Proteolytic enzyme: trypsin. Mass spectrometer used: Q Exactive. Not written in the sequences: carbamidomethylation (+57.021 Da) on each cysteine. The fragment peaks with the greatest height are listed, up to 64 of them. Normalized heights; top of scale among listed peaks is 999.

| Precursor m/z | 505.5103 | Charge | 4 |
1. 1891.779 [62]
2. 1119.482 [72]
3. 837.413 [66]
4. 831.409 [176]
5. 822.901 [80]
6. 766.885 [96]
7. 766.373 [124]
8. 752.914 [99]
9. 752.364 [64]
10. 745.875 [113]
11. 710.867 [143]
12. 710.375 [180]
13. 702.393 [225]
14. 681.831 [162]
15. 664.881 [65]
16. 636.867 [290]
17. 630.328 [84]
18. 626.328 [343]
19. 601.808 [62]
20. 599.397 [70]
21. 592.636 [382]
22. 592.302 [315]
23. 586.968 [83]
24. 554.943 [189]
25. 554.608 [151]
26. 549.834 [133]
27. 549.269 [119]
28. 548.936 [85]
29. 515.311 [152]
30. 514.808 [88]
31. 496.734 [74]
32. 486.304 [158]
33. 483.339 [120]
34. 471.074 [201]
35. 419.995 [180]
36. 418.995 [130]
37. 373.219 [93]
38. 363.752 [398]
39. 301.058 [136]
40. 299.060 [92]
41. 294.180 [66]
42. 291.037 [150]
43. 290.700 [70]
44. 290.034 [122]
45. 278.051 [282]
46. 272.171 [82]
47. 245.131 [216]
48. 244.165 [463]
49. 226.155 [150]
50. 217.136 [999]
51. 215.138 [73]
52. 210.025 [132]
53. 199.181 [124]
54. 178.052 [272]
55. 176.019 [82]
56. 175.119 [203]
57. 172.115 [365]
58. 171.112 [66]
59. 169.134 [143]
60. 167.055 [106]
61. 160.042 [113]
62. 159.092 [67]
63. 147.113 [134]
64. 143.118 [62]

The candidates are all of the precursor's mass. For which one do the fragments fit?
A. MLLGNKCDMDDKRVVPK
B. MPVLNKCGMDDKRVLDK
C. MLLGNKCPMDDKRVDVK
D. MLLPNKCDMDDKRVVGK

A. Series b and y, matched ions: 10 for A, 3 for B, 8 for C and 5 for D.

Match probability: 99%
Peak assignments:
147.113,y1
217.136,a2
226.155,y2-H2O
244.165,y2
245.131,b2
363.752,y6++
483.339,KRVV internal
554.608,y14+++
554.943,y14+++ isotope
592.302,y15+++
592.636,y15+++ isotope
601.808,y10++
681.831,y11++
745.875,y12++
822.901,y14-NH3++
831.409,y14++